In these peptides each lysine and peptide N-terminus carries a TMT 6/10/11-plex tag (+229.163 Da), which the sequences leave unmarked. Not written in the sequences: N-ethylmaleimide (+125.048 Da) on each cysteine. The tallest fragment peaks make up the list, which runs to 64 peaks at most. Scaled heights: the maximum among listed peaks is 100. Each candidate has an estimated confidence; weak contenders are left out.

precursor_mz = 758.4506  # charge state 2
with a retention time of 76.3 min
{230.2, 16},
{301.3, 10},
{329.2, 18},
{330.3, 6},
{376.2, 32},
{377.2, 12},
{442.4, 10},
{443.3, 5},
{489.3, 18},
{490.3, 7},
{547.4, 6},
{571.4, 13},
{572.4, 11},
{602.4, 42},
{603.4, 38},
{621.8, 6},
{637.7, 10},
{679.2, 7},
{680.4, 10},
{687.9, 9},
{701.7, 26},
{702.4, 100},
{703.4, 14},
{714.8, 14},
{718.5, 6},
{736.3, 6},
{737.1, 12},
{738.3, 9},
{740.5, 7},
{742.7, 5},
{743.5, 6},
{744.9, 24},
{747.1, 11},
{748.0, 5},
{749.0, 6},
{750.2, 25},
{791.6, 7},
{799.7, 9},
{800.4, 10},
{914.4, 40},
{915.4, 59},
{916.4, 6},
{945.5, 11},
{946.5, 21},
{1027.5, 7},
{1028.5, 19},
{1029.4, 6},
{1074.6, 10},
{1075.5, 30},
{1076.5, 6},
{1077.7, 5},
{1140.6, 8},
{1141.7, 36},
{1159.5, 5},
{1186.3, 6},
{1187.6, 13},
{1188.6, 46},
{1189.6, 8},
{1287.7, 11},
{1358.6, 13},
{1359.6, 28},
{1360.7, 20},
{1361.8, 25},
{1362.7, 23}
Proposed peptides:
1) VLECDIIK, confident
Modifications: only the fixed ones
Chemical formula: C63[13C]8H120N12[15N]2O19S
Calculated mass: 1514.8784 Da
Neutral mass: 1514.887 Da
Labelled peaks: 301.3 = a1; 329.2 = b1; 376.2 = y1; 442.4 = b2; 489.3 = y2; 490.3 = y2 13C; 571.4 = b3; 602.4 = y3; 914.4 = b5; 945.5 = y5; 1027.5 = b6; 1074.6 = y6; 1140.6 = b7; 1187.6 = y7

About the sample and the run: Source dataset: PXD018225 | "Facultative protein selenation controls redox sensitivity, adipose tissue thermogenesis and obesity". The origin of the sample is Mus musculus. The proteins underwent trypsin digestion. The peptide ions were fragmented by CID; the mass spectrometer was LTQ Orbitrap Velos. Fragment m/z values are accurate only to about 0.5.